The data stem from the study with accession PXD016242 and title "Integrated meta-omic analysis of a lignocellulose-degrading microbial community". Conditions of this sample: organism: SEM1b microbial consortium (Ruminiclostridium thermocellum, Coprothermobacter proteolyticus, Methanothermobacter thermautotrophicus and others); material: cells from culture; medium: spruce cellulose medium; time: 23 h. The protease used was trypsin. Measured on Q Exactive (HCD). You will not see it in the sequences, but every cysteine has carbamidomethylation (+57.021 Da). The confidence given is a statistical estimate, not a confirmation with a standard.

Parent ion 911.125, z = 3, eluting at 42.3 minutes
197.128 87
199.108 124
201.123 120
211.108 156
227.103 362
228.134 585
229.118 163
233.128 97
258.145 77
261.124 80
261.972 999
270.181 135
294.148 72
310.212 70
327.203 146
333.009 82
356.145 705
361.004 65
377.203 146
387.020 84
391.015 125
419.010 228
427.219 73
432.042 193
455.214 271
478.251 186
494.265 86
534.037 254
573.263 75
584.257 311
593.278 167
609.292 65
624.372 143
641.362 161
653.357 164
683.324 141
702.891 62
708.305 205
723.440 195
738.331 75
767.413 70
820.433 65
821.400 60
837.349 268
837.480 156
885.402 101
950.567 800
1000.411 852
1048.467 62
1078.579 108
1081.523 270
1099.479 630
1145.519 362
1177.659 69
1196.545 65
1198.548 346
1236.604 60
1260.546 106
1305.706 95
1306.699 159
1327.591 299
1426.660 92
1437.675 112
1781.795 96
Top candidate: VQVGKEPVLPEEVEVVYEDDTTEK (99%)
Elemental formula: C120H191N27O45 | Explained intensity: 63% | Backbone bonds with an ion: 15 of 23 | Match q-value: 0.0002 | Protein: Ig domain protein (Cthe_2348, A3DHX1) | Position in protein: 240-263 | Protein's organism: Acetivibrio thermocellus | Neutral mass: 2730.353 Da
Ion assignments:
ion	m/z
y3	377.203
y4	478.251
y5	593.278
y6	708.305
y7	837.349
y8	1000.411
y9	1099.479
y10	1198.548
y11	1327.591
y12	1426.660
y15	1781.795
b2	228.134
b3	327.203
b6	641.362
b8	837.480
b9	950.567
b12	1305.706
b12 2+	653.357
b13 2+	702.891
b14 2+	767.413
y2-H2O	258.145
b2-NH3	211.108
internal PV	197.128
internal EP-CO	199.108
internal EV-CO	201.123
internal EP	227.103
internal EV	229.118
internal PVL	310.212
internal PEE	356.145
internal PEEV	455.214
internal PEEVE	584.257
internal PEEVEV	683.324